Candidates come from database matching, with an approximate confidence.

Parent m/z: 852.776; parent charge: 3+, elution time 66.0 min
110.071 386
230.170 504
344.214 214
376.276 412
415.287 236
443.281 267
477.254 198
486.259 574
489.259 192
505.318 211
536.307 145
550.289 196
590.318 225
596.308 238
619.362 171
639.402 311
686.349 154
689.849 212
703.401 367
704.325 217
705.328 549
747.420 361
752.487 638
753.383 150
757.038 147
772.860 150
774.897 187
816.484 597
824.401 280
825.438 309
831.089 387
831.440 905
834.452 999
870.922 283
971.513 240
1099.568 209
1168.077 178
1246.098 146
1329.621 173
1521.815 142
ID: (tmt)-NVM(ox)LLPVGSADDGAHSQNEK(tmt)
Certainty: 0.99
Runners-up: none
Mods: a TMT 6/10/11-plex tag on the N-terminus, oxidation on M3 and a TMT 6/10/11-plex tag on K20; Bonds covered: 14 of 19; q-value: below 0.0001; Source protein: Cytosolic non-specific dipeptidase (CNDP2, A0ABI7X4T6); Location: 431-450; Protein's organism: Felis catus; Precursor neutral mass: 2555.306 Da
Fragment ions: y(1)+ +K(tmt) 376.276, y(2)+ +E 505.318, y(3)+ +N 619.362, y(4)+ +Q 747.420, y(5)+ +S 834.452, y(6)+ +H 971.513, y(6)++ 486.259, y(8)+ +GA 1099.568, y(8)++ 550.289, y(10)+ +DD 1329.621, y(13)++ +GSA 772.860, y(15)++ +PV 870.922, b(1)+ +(tmt)-N 344.214, b(2)+ +V 443.281, b(3)+ +M(ox) 590.318, b(4)+ +L 703.401, b(5)+ +L 816.484, y(6)-H2O++ 477.254, b(4)-CH4SO+ 639.402, b(5)-CH4SO+ 752.487, b(14)-CH4SO+ 1521.815, a(2)+ 415.287, p-CH4SO+++ 831.440, imm. H 110.071, whole tag 230.170

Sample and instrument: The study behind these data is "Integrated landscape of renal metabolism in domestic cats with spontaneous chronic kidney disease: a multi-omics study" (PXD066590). Organism: Felis catus. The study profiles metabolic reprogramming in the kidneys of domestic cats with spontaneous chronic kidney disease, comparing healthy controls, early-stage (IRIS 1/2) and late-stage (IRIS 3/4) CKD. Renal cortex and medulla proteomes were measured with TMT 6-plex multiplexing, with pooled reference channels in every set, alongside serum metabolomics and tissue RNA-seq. The proteins had been digested by trypsin. Acquisition instrument: Orbitrap Fusion Lumos.